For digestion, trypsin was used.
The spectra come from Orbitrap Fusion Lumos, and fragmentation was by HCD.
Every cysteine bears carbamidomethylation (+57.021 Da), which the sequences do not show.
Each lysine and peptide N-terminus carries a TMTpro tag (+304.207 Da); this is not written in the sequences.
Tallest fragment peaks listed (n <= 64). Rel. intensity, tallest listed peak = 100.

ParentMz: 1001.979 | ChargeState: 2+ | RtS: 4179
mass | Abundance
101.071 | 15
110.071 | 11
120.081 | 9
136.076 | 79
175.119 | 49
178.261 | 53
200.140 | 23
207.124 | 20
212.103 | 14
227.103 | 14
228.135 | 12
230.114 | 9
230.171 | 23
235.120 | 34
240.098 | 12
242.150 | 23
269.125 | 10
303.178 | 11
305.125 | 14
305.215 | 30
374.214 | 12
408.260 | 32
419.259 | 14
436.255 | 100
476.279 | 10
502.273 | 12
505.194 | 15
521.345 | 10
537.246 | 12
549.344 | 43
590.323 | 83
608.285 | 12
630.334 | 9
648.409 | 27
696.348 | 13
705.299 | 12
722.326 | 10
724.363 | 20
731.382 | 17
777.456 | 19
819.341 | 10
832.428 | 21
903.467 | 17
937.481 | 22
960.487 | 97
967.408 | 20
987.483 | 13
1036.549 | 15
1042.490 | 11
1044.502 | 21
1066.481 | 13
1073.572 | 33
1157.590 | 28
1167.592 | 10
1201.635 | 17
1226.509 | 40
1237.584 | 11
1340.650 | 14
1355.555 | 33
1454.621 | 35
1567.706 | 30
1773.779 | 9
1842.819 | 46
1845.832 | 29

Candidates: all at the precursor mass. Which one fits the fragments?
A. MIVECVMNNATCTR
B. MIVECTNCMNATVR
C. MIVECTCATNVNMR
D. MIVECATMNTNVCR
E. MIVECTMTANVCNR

Answer: A

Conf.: almost certain, 99%
What each peak is: 175.119 is y1; 305.215 is cleaved tag; 408.260 is a1; 436.255 is b1; 505.194 is internal CVMN; 521.345 is a2; 537.246 is y4; 549.344 is b2; 608.285 is y5; 648.409 is b3; 705.299 is y6-NH3; 722.326 is y6; 777.456 is b4; 819.341 is y7-NH3; 937.481 is b5; 967.408 is y8; 1036.549 is b6; 1066.481 is y9; 1167.592 is b7; 1226.509 is y10; 1355.555 is y11; 1454.621 is y12; 1567.706 is y13